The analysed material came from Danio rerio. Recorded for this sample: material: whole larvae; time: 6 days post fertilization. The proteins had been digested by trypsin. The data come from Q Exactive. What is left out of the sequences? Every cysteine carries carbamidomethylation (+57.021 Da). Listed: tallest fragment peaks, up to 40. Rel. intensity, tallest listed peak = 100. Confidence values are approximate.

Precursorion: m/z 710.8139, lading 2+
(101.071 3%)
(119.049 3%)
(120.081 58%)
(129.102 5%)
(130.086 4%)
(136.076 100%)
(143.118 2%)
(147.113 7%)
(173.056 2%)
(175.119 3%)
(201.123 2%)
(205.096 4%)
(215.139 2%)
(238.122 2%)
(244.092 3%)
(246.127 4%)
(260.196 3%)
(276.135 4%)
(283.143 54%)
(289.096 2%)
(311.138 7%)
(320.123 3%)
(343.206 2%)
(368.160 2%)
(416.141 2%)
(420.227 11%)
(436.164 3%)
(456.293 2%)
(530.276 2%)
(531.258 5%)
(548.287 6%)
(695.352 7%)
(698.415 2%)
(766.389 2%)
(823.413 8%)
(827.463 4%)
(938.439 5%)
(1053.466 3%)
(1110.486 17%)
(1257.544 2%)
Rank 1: YFGDDGAFQCLK
ID confidence: 0.99
Formula: C64H89N15O20S; Explained intensity: 91%; Backbone bonds with an ion: 11 of 11; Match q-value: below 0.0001; Source protein: Serotransferrin (tfa, B8JL43); Order not fixed by the main ion series: none
Annotated peaks:
(101.071 3%) = Imm-Q
(119.049 3%) = unassigned
(120.081 58%) = Imm-F
(129.102 5%) = y_1-18
(130.086 4%) = y_1-17
(136.076 100%) = Imm-Y
(143.118 2%) = unassigned
(147.113 7%) = y_1
(173.056 2%) = int GD
(175.119 3%) = unassigned
(201.123 2%) = unassigned
(205.096 4%) = int FG
(215.139 2%) = unassigned
(238.122 2%) = unassigned
(244.092 3%) = int DGA
(246.127 4%) = unassigned
(260.196 3%) = y_2
(276.135 4%) = int FQ
(283.143 54%) = a_2
(289.096 2%) = int QC
(311.138 7%) = b_2
(320.123 3%) = int FGD
(343.206 2%) = unassigned
(368.160 2%) = b_3
(416.141 2%) = unassigned
(420.227 11%) = y_3
(436.164 3%) = int FQC
(456.293 2%) = unassigned
(530.276 2%) = y_4-18
(531.258 5%) = y_4-17
(548.287 6%) = y_4
(695.352 7%) = y_5
(698.415 2%) = unassigned
(766.389 2%) = y_6
(823.413 8%) = y_7
(827.463 4%) = unassigned
(938.439 5%) = y_8
(1053.466 3%) = y_9
(1110.486 17%) = y_10
(1257.544 2%) = y_11